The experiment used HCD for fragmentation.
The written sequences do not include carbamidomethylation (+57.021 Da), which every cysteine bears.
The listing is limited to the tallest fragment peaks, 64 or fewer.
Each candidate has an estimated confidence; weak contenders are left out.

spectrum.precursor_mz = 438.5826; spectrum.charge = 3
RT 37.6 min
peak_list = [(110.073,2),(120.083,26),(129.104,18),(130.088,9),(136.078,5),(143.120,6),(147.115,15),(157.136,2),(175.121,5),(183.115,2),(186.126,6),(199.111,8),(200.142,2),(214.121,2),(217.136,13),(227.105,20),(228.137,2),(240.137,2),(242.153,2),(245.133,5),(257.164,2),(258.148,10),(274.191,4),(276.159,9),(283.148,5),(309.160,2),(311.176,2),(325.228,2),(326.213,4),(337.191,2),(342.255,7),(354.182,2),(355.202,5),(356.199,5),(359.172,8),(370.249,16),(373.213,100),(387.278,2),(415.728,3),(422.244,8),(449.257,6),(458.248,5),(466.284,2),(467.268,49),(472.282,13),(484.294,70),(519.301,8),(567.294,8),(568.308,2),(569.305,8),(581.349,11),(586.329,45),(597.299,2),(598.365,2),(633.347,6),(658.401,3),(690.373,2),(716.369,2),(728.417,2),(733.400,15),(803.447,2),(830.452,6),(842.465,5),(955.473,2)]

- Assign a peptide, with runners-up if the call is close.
  1. KAGINPFNVPEK (prob. 99%)

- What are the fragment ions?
  120.083: Imm-F | 129.104: y1-H2O | 130.088: y1-NH3 | 147.115: y1 | 183.115: b2-NH3 | 186.126: internal-NV-CO | 199.111: internal-PE-CO | 200.142: b2 | 214.121: internal-NV | 217.136: internal-PF-CO | 227.105: internal-PE | 228.137: internal-IN | 240.137: b3-NH3 | 242.153: internal-AGI | 245.133: internal-PF | 257.164: b3 | 258.148: y2-H2O | 276.159: y2 | 311.176: internal-NVP | 342.255: a4 | 355.202: y3-H2O | 356.199: b7-NH3++ | 370.249: b4 | 373.213: y3 | 415.728: y7++ | 458.248: internal-PFNV | 466.284: b5-H2O | 467.268: b5-NH3 | 472.282: y4 | 484.294: b5 | 569.305: y5-NH3 | 581.349: b6 | 586.329: y5 | 716.369: y6-NH3 | 728.417: b7 | 733.400: y6 | 830.452: y7 | 842.465: b8

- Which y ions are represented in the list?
  y1, y2, y3, y4, y5, y6 and y7.

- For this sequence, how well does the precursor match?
  Taking 438.5786 as the calculated m/z, the error equals +9.1 ppm.

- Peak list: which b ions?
  b2, b3, b4, b5, b6, b7 and b8.

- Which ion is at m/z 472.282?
  The ion observed at m/z 472.282 is y4. It represents the last 4 residues (VPEK), charge 1+.